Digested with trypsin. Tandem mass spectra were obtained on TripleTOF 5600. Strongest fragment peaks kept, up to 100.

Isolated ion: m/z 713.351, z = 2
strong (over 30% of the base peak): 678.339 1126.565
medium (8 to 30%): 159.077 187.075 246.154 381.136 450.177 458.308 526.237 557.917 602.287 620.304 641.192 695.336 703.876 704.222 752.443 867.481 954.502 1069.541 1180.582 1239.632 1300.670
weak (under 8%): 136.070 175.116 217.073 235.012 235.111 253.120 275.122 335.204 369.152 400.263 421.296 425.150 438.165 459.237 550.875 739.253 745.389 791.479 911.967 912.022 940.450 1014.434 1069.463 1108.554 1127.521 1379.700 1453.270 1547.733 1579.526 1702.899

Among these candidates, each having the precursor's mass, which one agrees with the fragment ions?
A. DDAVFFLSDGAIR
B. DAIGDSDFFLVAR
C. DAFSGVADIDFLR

Answer: B (DAIGDSDFFLVAR).

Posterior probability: 99%
What each peak is:
159.077	a(2)
175.116	y(1)
246.154	y(2)
458.308	y(4)
752.443	y(6)
867.481	y(7)
954.502	y(8)
1069.541	y(9)
1108.554	y(10)-H2O
1126.565	y(10)
1239.632	y(11)